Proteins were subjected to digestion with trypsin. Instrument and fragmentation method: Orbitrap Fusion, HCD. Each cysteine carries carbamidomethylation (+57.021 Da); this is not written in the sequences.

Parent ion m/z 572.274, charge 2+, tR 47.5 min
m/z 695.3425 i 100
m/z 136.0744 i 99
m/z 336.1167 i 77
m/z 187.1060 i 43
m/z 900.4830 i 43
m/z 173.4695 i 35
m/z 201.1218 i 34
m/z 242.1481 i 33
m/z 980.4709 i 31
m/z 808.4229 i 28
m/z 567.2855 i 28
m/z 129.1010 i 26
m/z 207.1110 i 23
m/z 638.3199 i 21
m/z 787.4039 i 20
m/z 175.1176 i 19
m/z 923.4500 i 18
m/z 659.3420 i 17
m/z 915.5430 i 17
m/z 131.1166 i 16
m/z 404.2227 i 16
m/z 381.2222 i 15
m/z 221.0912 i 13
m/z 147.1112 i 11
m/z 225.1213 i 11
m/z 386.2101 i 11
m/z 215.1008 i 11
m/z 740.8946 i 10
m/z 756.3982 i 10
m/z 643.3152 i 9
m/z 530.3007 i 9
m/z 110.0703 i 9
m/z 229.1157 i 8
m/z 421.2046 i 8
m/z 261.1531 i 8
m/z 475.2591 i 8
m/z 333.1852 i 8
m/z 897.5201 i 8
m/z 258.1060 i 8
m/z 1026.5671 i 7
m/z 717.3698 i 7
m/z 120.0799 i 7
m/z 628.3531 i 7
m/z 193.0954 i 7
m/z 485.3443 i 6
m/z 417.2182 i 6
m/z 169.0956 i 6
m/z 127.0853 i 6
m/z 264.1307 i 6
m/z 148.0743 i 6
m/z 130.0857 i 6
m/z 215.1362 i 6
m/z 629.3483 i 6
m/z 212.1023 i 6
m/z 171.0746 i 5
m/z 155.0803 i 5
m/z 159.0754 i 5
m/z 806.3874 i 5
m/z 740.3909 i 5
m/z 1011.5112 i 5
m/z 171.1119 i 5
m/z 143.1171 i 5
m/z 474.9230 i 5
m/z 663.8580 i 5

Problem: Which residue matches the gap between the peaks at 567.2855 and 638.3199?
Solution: The spacing comes out at 71.0344. That corresponds to alanine (A), residue mass 71.0371.

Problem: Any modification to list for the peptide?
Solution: No, none.

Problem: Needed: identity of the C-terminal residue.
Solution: Arginine, R.

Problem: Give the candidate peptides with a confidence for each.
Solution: YGDLGAYASAR
ID confidence: 0.99
Other candidates: none found

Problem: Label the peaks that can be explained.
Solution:
- immonium Y, 136.0744
- int(LG-CO), 143.1171
- int(AS), 159.0754
- int(LG), 171.1119
- y1, 175.1176
- a2, 193.0954
- int(DL-CO), 201.1218
- b2, 221.0912
- int(DL), 229.1157
- y3, 333.1852
- b3, 336.1167
- y4-H2O, 386.2101
- y4, 404.2227
- y5, 567.2855
- y6, 638.3199
- y7, 695.3425
- y8, 808.4229
- y9, 923.4500
- y10, 980.4709
Probably co-isolated: LQLQELNQR (2+), giving b2 242.1481, y3 417.2182, y4 530.3007, y5 659.3420, y6 787.4039, y7 900.4830